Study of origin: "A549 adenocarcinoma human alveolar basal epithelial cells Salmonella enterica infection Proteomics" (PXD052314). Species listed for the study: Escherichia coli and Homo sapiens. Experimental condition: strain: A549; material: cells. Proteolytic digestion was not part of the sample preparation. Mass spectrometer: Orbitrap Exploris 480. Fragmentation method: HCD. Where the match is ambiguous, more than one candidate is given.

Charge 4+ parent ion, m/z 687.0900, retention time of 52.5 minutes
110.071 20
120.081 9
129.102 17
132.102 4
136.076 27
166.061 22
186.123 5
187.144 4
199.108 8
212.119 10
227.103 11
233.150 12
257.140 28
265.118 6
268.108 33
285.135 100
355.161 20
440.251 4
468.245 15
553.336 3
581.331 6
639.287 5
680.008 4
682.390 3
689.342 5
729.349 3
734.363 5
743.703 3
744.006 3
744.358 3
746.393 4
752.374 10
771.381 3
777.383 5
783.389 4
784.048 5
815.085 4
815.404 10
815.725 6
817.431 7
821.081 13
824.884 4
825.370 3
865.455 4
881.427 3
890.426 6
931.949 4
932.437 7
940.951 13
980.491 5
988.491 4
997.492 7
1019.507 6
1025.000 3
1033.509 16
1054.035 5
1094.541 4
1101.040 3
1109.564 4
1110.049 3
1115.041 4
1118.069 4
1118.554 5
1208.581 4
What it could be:
#1 FHPEQLITGKEDAANNYARGHYTI [99%]
Modified residues: none
Chemical formula: C122H181N35O38
Share of listed intensity explained: 67%
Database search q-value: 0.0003
Peak identities:
110.071 20 Imm-H
120.081 9 Imm-F
129.102 17 unknown
132.102 4 y1
136.076 27 Imm-Y
166.061 22 unknown
186.123 5 GK internal
187.144 4 unknown
199.108 8 PE-CO internal
212.119 10 unknown
227.103 11 PE internal
233.150 12 y2
257.140 28 a2
265.118 6 YT internal
268.108 33 unknown
285.135 100 b2
355.161 20 PEQ internal
440.251 4 unknown
468.245 15 PEQL internal
553.336 3 unknown
581.331 6 PEQLI internal
639.287 5 b5
680.008 4 unknown
682.390 3 unknown
689.342 5 b12-H2O++
729.349 3 unknown
734.363 5 b6-H2O
743.703 3 unknown
744.006 3 unknown
744.358 3 unknown
746.393 4 y6
752.374 10 b6
771.381 3 unknown
777.383 5 unknown
783.389 4 unknown
784.048 5 b21+++
815.085 4 unknown
815.404 10 unknown
815.725 6 unknown
817.431 7 y7
821.081 13 y22+++
824.884 4 unknown
825.370 3 unknown
865.455 4 b7
881.427 3 y16-H2O++
890.426 6 y16++
931.949 4 y17-H2O++
932.437 7 y17-NH3++
940.951 13 y17++
980.491 5 y8
988.491 4 y18-H2O++
997.492 7 y18++
1019.507 6 unknown
1025.000 3 unknown
1033.509 16 unknown
1054.035 5 y19++
1094.541 4 y9
1101.040 3 unknown
1109.564 4 unknown
1110.049 3 unknown
1115.041 4 unknown
1118.069 4 y20++
1118.554 5 unknown
1208.581 4 y10